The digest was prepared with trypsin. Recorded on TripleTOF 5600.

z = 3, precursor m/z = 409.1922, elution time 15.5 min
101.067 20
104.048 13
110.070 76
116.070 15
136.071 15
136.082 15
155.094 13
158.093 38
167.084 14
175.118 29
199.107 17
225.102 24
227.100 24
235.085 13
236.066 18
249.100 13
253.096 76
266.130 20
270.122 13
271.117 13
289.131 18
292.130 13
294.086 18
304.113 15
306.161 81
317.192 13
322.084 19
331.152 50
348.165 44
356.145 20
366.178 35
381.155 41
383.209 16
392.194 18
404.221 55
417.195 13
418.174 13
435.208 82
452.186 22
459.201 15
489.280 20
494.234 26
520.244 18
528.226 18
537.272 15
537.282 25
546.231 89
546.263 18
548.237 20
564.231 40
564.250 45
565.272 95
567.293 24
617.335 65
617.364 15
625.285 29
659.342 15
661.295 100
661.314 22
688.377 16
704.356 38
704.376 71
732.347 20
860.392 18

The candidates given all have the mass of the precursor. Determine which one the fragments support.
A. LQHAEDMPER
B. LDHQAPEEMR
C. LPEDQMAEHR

Answer: B

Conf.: 0.99
Identified fragments:
661.295 → y5
565.272 → b5
546.231 → y4-H2O
435.208 → y3
306.161 → y2
110.070 → imm H
331.152 → y5 2+
564.250 → y4
348.165 → b3-H2O
158.093 → y1-NH3
366.178 → b3
175.118 → y1
494.234 → b4
537.282 → a5
227.100 → int(PE)
452.186 → int(DHQA)
356.145 → int(PEE)
548.237 → b5-NH3
732.347 → y6
289.131 → y2-NH3
860.392 → y7
199.107 → int(PE-CO)
418.174 → y3-NH3
417.195 → y3-H2O